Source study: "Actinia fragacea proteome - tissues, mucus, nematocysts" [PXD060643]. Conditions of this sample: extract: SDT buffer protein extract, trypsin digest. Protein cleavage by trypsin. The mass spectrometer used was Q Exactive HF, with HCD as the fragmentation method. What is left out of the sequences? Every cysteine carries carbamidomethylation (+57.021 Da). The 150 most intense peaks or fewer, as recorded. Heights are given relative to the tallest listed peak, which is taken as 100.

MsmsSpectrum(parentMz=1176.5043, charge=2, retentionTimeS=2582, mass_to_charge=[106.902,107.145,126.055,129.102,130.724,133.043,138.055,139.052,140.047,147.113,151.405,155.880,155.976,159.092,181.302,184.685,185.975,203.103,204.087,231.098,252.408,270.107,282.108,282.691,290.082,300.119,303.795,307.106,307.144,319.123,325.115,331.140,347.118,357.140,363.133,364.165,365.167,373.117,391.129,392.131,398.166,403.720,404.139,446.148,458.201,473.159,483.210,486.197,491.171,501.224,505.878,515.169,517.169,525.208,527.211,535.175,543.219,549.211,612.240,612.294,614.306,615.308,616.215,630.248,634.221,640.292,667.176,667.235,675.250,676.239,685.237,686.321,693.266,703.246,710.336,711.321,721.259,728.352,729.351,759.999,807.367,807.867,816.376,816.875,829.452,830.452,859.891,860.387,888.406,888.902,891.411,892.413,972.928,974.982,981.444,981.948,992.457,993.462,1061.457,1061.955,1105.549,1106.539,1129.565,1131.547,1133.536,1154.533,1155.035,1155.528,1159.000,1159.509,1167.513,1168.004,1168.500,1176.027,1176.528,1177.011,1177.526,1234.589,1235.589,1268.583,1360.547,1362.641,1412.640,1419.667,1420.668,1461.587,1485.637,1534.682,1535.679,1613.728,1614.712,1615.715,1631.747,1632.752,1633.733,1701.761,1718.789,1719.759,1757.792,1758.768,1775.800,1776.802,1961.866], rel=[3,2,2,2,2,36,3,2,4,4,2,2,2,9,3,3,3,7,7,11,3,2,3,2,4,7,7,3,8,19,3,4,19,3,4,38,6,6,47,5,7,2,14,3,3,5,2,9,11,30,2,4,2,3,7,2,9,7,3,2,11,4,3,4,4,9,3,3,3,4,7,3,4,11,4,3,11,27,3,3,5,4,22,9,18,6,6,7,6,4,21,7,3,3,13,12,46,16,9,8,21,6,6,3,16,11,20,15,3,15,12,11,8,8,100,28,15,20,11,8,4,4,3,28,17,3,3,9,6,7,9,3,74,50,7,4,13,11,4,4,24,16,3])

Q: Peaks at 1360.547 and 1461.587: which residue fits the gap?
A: The gap comes to 101.040. The residue that fits is threonine (T), residue mass 101.048.

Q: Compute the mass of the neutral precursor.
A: 2350.994 Da = 2 × (m/z − 1.00728).

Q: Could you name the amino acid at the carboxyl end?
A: K, that is, lysine.

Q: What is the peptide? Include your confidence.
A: TECWGSPN(deam)GQEITYNLHGCK (prob. 99%)

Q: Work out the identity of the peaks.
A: y1 +K at 147.113, y2 +C at 307.144, y3 +G at 364.165, y4 +H at 501.224, y5 +L at 614.306, y6 +N at 728.352, y7 +Y at 891.411, y8 +T at 992.457, y9 +I at 1105.549, y10 +E at 1234.589, y11 +Q at 1362.641, y12 +G at 1419.667, y12^2 at 710.336, y13 +N(deam) at 1534.682, y14 +P at 1631.747, y14^2 at 816.376, y15 +S at 1718.789, y15^2 at 859.891, y16 +G at 1775.800, y16^2 at 888.406, y17 +W at 1961.866, y17^2 at 981.444, y18^2 +C at 1061.457, b2 +TE at 231.098, b3 +C at 391.129, b5 +WG at 634.221, b6 +S at 721.259, b12 at 1360.547, b13 +T at 1461.587, y1-H2O at 129.102, y4-H2O at 483.210, y6-NH3 at 711.321, y14-H2O at 1613.728, y14-NH3 at 1614.712, y14-H2O^2 at 807.367, y15-NH3 at 1701.761, y16-H2O at 1757.792, y16-NH3 at 1758.768, y17-NH3^2 at 972.928, b3-H2O at 373.117, b5-H2O at 616.215, b6-H2O at 703.246, a2 at 203.103, a3 at 363.133, a6 at 693.266, p-H2O^2 at 1167.513, internal-PN(deam)G at 270.107, internal-SPN(deam)-H2O at 282.108, internal-EC at 290.082, internal-SPN(deam) at 300.119, internal-CW-CO at 319.123, internal-WGS at 331.140, internal-CW at 347.118, internal-GSPN(deam) at 357.140, internal-PN(deam)GQ at 398.166, internal-CWG at 404.139, internal-CWGS at 491.171, internal-PN(deam)GQE at 527.211, internal-PN(deam)GQEI at 640.292, Imm-C(cam) at 133.043, Imm-W at 159.092, y3 iso1 at 365.167, b3 iso1 at 392.131, y5 iso1 at 615.308, y6 iso1 at 729.351, y14-H2O^2 iso1 at 807.867, y14^2 iso1 at 816.875, y15^2 iso1 at 860.387, y16^2 iso1 at 888.902, y7 iso1 at 892.413, y17^2 iso1 at 981.948, y8 iso1 at 993.462, y18^2 iso1 at 1061.955, p-H2O^2 iso1 at 1168.004, p-H2O^2 iso2 at 1168.500, y10 iso1 at 1235.589, y12 iso1 at 1420.668, y13 iso1 at 1535.679, y14-NH3 iso1 at 1615.715, y14 iso1 at 1632.752, y16 iso1 at 1776.802